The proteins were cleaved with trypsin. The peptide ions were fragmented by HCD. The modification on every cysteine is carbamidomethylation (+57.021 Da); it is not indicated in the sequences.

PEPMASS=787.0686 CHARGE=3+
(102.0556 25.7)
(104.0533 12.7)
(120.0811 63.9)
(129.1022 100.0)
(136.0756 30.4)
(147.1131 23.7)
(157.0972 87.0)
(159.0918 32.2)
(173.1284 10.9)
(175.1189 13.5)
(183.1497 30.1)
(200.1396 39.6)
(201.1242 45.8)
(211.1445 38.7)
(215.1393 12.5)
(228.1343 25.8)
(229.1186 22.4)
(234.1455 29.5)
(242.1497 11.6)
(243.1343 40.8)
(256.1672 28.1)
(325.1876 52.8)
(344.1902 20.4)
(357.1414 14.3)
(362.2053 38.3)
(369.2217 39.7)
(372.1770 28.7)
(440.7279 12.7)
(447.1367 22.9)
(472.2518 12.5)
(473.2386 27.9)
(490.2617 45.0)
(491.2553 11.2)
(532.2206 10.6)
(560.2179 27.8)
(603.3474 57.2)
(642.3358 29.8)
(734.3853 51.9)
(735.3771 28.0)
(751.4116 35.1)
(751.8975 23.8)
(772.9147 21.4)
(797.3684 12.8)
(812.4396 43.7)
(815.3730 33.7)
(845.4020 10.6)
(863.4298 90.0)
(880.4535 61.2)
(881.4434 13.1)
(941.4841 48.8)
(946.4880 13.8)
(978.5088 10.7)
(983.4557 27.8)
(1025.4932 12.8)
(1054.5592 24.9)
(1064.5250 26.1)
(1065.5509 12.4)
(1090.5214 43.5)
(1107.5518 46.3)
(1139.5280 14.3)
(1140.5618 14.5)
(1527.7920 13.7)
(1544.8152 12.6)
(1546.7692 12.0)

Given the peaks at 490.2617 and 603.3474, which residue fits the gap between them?
Taking the difference yields 113.0857, in agreement with leucine or isoleucine (L/I), residue mass 113.0841.

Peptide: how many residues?
Residue count: 21.

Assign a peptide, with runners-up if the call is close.
GVVDSEDLPLNISR(+0.98)EMLQQSK [fairly high, 85%]; GVVDSEDLPLN(+0.98)ISREMLQQSK [very low, 10%]
Too few site-determining ions to place the modification firmly.

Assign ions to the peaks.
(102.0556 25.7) Imm-E
(104.0533 12.7) Imm-M
(120.0811 63.9) n/a
(129.1022 100.0) a2
(136.0756 30.4) n/a
(147.1131 23.7) y1
(157.0972 87.0) b2
(159.0918 32.2) n/a
(173.1284 10.9) internal IS-CO
(175.1189 13.5) n/a
(183.1497 30.1) internal LP-CO
(200.1396 39.6) internal LN-CO
(201.1242 45.8) internal IS
(211.1445 38.7) internal LP
(215.1393 12.5) n/a
(228.1343 25.8) internal LN
(229.1186 22.4) internal DL
(234.1455 29.5) y2
(242.1497 11.6) internal LQ
(243.1343 40.8) n/a
(256.1672 28.1) b3
(325.1876 52.8) internal PLN
(344.1902 20.4) y3-H2O
(357.1414 14.3) n/a
(362.2053 38.3) y3
(369.2217 39.7) n/a
(372.1770 28.7) n/a
(440.7279 12.7) n/a
(447.1367 22.9) internal DSED
(472.2518 12.5) y4-H2O
(473.2386 27.9) y4-NH3
(490.2617 45.0) y4
(491.2553 11.2) n/a
(532.2206 10.6) n/a
(560.2179 27.8) n/a
(603.3474 57.2) y5
(642.3358 29.8) n/a
(734.3853 51.9) y6
(735.3771 28.0) n/a
(751.4116 35.1) n/a
(751.8975 23.8) n/a
(772.9147 21.4) y13++
(797.3684 12.8) b8-H2O
(812.4396 43.7) n/a
(815.3730 33.7) b8
(845.4020 10.6) n/a
(863.4298 90.0) y7
(880.4535 61.2) n/a
(881.4434 13.1) n/a
(941.4841 48.8) n/a
(946.4880 13.8) n/a
(978.5088 10.7) n/a
(983.4557 27.8) n/a
(1025.4932 12.8) n/a
(1054.5592 24.9) n/a
(1064.5250 26.1) n/a
(1065.5509 12.4) n/a
(1090.5214 43.5) y9-NH3
(1107.5518 46.3) y9
(1139.5280 14.3) n/a
(1140.5618 14.5) n/a
(1527.7920 13.7) y13-NH3
(1544.8152 12.6) y13
(1546.7692 12.0) n/a

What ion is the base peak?
m/z 129.1022, ion a2, the first 2 residues (GV), charge 1+, minus CO.

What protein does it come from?
Heat shock protein HSP 90-alpha (HSP90AA1, P07900), residues 387 to 407 (other genes whose proteins hold it: 2).